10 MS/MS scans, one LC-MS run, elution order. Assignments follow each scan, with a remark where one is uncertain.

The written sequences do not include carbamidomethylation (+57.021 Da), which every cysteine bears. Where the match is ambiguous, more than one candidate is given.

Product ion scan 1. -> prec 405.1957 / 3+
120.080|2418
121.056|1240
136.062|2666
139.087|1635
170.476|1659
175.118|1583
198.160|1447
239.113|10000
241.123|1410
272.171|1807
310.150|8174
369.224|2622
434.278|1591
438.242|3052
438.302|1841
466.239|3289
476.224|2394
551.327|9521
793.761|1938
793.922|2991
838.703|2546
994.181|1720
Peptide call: THAPSALS(ph)PPR
Estimated probability: 99%
Mods: phosphorylation on S8; Taxon: Homo sapiens; Precursor neutral mass: 1212.565 Da
Assignments:
- b2, 239.113
- y5-H3PO4, 551.327
- b3, 310.150
- y4-H3PO4, 438.242
- y3, 369.224
- b5-H2O, 476.224
- y2, 272.171
- y1, 175.118

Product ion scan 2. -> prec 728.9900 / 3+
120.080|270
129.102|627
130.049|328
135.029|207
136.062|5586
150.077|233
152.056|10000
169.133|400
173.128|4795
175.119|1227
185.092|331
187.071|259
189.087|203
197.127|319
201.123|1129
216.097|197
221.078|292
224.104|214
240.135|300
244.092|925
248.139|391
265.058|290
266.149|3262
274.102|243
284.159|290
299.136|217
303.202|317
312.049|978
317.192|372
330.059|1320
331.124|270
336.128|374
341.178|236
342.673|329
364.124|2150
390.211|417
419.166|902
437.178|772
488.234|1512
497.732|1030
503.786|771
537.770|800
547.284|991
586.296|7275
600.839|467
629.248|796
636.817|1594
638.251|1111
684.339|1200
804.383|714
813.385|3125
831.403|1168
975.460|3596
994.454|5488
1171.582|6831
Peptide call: SLGGES(ph)SGGTTPVGSFHTEAAR
Estimated probability: 50%
Not ruled out: SLGGESS(ph)GGTTPVGSFHTEAAR 25%; S(ph)LGGESSGGTTPVGSFHTEAAR 5%
Too few site-determining ions to place the modification firmly.
Taxon: Homo sapiens; Precursor neutral mass: 2183.948 Da
Assignments (best match):
- y11++, 586.296
- y11, 1171.582
- a2, 173.128
- y9, 975.460
- y12++, 636.817
- y9++, 488.234
- y1, 175.119
- y6, 684.339
- y7, 831.403
- b2, 201.123
- y5, 547.284
- internal-GGE, 244.092
- y10++, 537.770
- internal-PV-CO, 169.133
- y3, 317.192
- y6++, 342.673
- internal-PV, 197.127
- b3-H2O, 240.135
- imm(F), 120.080
- internal-GE, 187.071
- internal-PVGS, 341.178
- internal-GGT, 216.097

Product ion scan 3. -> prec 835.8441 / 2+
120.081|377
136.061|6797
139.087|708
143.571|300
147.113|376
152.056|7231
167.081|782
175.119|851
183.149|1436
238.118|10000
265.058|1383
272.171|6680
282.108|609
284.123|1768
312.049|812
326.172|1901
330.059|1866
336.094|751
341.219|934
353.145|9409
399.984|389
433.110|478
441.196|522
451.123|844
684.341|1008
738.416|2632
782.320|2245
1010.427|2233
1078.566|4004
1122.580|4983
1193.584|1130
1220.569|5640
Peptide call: S(ph)PADPIDLGGQTS(ph)PR
Estimated probability: 95%
Mods: phosphorylation on S1 and phosphorylation on S13; Taxon: Homo sapiens; Precursor neutral mass: 1669.674 Da
Assignments:
- b3-H3PO4, 238.118
- b4-H3PO4, 353.145
- y2, 272.171
- y11, 1220.569
- y11-H3PO4, 1122.580
- y7, 782.320
- y9, 1010.427
- internal-DPI, 326.172
- internal-PAD, 284.123
- b2, 265.058
- y7-H3PO4, 684.341
- y1, 175.119
- b4, 451.123
- b2-H3PO4, 167.081
- b3, 336.094
- internal-DPID, 441.196
- b4-H2O, 433.110

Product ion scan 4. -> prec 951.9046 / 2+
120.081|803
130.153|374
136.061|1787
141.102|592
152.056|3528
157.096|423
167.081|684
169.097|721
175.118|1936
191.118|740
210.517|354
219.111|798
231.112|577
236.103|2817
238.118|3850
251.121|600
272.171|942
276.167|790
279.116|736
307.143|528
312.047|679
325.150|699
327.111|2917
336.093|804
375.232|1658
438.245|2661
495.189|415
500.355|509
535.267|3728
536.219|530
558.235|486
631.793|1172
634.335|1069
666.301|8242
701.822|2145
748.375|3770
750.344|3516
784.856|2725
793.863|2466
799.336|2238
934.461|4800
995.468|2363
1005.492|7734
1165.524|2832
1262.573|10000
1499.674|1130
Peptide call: AFSPAS(ph)PCAWNVCVTR
Estimated probability: 99%
Mods: phosphorylation on S6; Precursor neutral mass: 1901.795 Da
Assignments:
- y10, 1262.573
- y11-H3PO4++, 666.301
- y8, 1005.492
- y7, 934.461
- y6, 748.375
- y4, 535.267
- y13-H3PO4++, 750.344
- y9, 1165.524
- y14-H3PO4++, 793.863
- y13++, 799.336
- y12-H3PO4++, 701.822
- y1, 175.118
- y3, 375.232
- y10++, 631.793
- y13-H3PO4, 1499.674
- y5, 634.335
- internal-PAS(ph), 336.093
- imm(F), 120.081
- b2, 219.111
- y2, 276.167
- a2, 191.118
- internal-PA, 169.097
- internal-PA-CO, 141.102

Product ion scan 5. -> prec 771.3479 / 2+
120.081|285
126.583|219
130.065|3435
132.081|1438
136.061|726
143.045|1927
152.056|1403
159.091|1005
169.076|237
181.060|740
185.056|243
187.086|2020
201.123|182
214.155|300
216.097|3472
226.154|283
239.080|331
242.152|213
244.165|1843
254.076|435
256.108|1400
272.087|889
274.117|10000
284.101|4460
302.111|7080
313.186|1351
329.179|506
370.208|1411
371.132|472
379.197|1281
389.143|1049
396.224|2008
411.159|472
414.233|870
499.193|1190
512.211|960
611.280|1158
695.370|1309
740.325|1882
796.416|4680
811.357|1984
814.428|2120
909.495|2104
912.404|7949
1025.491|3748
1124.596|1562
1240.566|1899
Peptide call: DWSQITAEVTS(ph)PK
Estimated probability: 99%
Mods: phosphorylation on S11; Taxon: Homo sapiens; Precursor neutral mass: 1540.681 Da
Assignments:
- a2, 274.117
- y8, 912.404
- b2, 302.111
- b2-H2O, 284.101
- y9, 1025.491
- internal-SQ, 216.097
- y8-H3PO4, 814.428
- y7, 811.357
- y11, 1240.566
- y6, 740.325
- y2, 244.165
- y3-H3PO4, 313.186
- b4-H2O, 499.193
- y5, 611.280
- b3, 389.143
- imm(W), 159.091
- y4, 512.211
- y4-H3PO4, 414.233
- internal-SQI, 329.179
- b3-H2O, 371.132
- y3, 411.159
- y2-H2O, 226.154
- internal-VT, 201.123

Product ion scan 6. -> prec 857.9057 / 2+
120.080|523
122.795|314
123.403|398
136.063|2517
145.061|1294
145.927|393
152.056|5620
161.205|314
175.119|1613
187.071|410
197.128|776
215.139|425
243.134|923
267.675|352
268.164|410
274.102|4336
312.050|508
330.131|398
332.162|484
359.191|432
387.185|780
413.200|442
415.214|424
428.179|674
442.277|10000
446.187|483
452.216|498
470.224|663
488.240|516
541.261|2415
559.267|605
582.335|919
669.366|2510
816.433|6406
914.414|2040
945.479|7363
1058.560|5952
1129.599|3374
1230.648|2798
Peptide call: SGELTALEFSAS(ph)PGLR
Estimated probability: 95%
Mods: phosphorylation on S12; Taxon: Homo sapiens; Precursor neutral mass: 1713.797 Da
Assignments:
- y4, 442.277
- y9-H3PO4, 945.479
- y8-H3PO4, 816.433
- y10-H3PO4, 1058.560
- b3, 274.102
- y11-H3PO4, 1129.599
- y12-H3PO4, 1230.648
- y7-H3PO4, 669.366
- b6-H2O, 541.261
- y8, 914.414
- y1, 175.119
- b2, 145.061
- internal-EL, 243.134
- y6-H3PO4, 582.335
- b4, 387.185
- internal-LT-H2O, 197.128
- b5-H2O, 470.224
- b6, 559.267
- imm(F), 120.080
- b5, 488.240
- a4, 359.191
- internal-LT, 215.139
- internal-PGL, 268.164
- internal-GE, 187.071

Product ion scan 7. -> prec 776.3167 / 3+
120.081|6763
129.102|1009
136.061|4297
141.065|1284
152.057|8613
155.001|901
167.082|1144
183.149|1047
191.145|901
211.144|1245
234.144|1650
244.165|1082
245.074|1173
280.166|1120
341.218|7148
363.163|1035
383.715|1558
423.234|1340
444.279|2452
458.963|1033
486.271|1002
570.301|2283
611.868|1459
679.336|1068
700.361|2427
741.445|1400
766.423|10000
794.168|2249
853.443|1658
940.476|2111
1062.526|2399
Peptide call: GTEAS(ph)PPQNNSGS(ph)SSPVFTFR
Estimated probability: 25%
Not ruled out: GTEAS(ph)PPQNNS(ph)GSSSPVFTFR 20%; GT(ph)EAS(ph)PPQNNSGSSSPVFTFR 20%; GT(ph)EASPPQNNSGS(ph)SSPVFTFR 10%
Too few site-determining ions to place the modification firmly.
Precursor neutral mass: 2325.928 Da
Assignments (best match):
- y6, 766.423
- imm(F), 120.081
- y4, 570.301
- y6++, 383.715
- y3, 423.234
- b2-H2O, 141.065

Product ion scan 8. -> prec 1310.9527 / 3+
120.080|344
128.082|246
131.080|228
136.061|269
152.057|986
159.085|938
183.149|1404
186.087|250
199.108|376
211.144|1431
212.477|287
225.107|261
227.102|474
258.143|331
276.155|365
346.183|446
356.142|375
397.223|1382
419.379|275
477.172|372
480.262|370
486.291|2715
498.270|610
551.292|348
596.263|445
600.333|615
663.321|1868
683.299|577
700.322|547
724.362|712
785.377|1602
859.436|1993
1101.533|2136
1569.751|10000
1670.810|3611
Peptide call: SAGQENLETLKS(ph)PETQAPLWTPEEINQGAMNPLEK
Estimated probability: 45%
Not ruled out: SAGQENLET(ph)LKSPETQAPLWTPEEINQGAMNPLEK 5%; SAGQENLETLKSPET(ph)QAPLWTPEEINQGAMNPLEK 5%
Too few site-determining ions to place the modification firmly.
Precursor neutral mass: 3929.836 Da
Assignments (best match):
- y14, 1569.751
- y15, 1670.810
- y4, 486.291
- y10, 1101.533
- y8, 859.436
- y12-H2O++, 663.321
- y14++, 785.377
- internal-PL, 211.144
- internal-PL-CO, 183.149
- internal-PLW, 397.223
- internal-PLWTPE, 724.362
- y5, 600.333
- internal-PLWT, 498.270
- b7-NH3, 683.299
- b7, 700.322
- internal-PE, 227.102
- internal-TP, 199.108
- internal-PEE, 356.142
- y2, 276.155
- y2-H2O, 258.143
- internal-GQ, 186.087
- a2, 131.080

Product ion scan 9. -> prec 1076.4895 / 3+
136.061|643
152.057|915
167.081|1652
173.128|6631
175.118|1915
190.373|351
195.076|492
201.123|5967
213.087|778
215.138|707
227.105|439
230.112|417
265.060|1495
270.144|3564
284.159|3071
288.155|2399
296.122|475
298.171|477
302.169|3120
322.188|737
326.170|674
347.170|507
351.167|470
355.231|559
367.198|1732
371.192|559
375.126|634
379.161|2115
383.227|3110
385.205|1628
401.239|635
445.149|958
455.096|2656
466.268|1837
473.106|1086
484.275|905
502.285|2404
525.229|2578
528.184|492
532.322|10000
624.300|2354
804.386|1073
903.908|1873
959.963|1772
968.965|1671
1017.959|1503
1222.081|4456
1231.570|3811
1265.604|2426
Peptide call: TVSLTPS(ph)PTTQVETPDLVDHDNTS(ph)PLFR
Estimated probability: 65%
Not ruled out: TVSLTPS(ph)PTTQVETPDLVDHDNT(ph)SPLFR 10%; TVSLTPS(ph)PTTQVET(ph)PDLVDHDNTSPLFR 5%
Too few site-determining ions to place the modification firmly.
Precursor neutral mass: 3226.447 Da
Assignments (best match):
- y4, 532.322
- a2, 173.128
- b2, 201.123
- y21++, 1231.570
- b3-H2O, 270.144
- internal-SLT, 302.169
- b4-H2O, 383.227
- internal-SLT-H2O, 284.159
- b5, 502.285
- b3, 288.155
- y1, 175.118
- y15++, 903.908
- y17-H3PO4++, 968.965
- y17++, 1017.959
- internal-PS(ph), 265.060
- y14-H3PO4++, 804.386
- b5-H2O, 484.275
- internal-PD, 213.087
- y2, 322.188
- internal-LT, 215.138
- internal-PDL, 326.170
- b4, 401.239
- internal-TQ, 230.112

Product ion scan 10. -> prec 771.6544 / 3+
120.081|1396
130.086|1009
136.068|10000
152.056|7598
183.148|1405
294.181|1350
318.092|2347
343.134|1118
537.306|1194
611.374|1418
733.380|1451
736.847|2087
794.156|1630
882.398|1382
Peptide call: DSDYVYPSLES(ph)DEDNPIFK
Estimated probability: 30%
Not ruled out: DSDYVYPS(ph)LESDEDNPIFK 25%
Too few site-determining ions to place the modification firmly.
Precursor neutral mass: 2311.941 Da
Assignments (best match):
- b3, 318.092
- y13-H3PO4++, 736.847
- y6, 733.380
- imm(F), 120.081
- y2, 294.181
- y1-NH3, 130.086

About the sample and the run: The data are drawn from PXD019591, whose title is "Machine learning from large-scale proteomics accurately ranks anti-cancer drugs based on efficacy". Species: Homo sapiens. Conditions of this sample: material: cancer cell line. Protease used: trypsin. The measurements were made on Q Exactive Plus.